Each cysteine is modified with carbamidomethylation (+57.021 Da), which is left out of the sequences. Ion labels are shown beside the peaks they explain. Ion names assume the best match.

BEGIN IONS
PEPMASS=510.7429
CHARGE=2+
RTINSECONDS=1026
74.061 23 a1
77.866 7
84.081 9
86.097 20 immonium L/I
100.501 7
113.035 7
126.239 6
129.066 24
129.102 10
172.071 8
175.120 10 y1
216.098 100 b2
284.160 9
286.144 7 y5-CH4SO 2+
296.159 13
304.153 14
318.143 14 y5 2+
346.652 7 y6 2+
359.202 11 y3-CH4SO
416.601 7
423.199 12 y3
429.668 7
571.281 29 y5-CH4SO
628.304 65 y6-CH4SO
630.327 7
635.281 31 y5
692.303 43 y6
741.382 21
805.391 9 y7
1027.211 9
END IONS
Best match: TNIGPDTM(ox)R
Reliability: 99%
PTMs: oxidation on M8; Elemental formula: C40H69N13O16S; Intensity explained: 70%; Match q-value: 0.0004; From protein: Fibronectin (FN1, P02751); Location: 1367-1375; Organism: Homo sapiens; Precursor neutral mass: 1019.471 Da; Peptide ends: one end was not made by the enzyme; Order not shown by the fragments: T1-N2, P5-D6, T7-M8

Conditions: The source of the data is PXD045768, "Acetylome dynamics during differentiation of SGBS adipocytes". Origin (species): Homo sapiens. The sample: strain: SGBS; material: differentiating adipocytes (cells); treatment: adipogenic differentiation; extract: acetyl-lysine immunoaffinity enriched peptides. The proteins underwent trypsin digestion. Acquisition instrument: Q Exactive HF.